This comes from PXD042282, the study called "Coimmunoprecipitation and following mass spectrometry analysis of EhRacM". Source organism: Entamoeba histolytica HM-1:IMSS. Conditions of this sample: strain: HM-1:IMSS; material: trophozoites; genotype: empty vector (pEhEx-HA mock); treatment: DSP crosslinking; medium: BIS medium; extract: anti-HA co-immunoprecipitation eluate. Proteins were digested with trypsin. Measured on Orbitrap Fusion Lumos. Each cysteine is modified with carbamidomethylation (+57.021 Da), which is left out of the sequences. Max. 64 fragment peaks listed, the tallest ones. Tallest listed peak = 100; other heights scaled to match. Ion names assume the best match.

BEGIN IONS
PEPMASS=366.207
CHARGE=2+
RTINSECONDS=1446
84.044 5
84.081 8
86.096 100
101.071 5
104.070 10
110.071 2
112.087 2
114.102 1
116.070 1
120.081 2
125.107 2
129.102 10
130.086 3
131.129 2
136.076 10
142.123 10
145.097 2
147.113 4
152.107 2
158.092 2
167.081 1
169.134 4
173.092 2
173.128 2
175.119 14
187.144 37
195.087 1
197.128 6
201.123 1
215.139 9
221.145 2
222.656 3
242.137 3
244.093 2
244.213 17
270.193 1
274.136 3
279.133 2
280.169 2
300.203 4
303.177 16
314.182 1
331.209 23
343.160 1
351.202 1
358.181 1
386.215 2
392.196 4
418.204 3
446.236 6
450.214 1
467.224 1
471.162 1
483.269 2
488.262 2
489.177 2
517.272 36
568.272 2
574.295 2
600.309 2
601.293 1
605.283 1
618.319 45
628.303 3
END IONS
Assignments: 175.119 y1+ +R, 331.209 y3+ +GV, 446.236 y4+ +D, 517.272 y5+ +A, 618.319 y6+ +T, 215.139 b2+ +IT, 158.092 y1-NH3+, 314.182 y3-NH3+, 600.309 y6-H2O+, 601.293 y6-NH3+, 197.128 b2-H2O+, 187.144 a2+, 145.097 internal-TA-CO, 173.092 internal-TA, 244.093 internal-ADG, 343.160 internal-ADGV, 86.096 imm. L/I, 112.087 imm. R-NH3
Proposed peptides:
1. ITADGVR (99%)
Molecular formula: C30H54N10O11
Intensity explained: 63%
Precursor neutral mass: 730.399 Da
Residues whose order the peaks leave open: G5-V6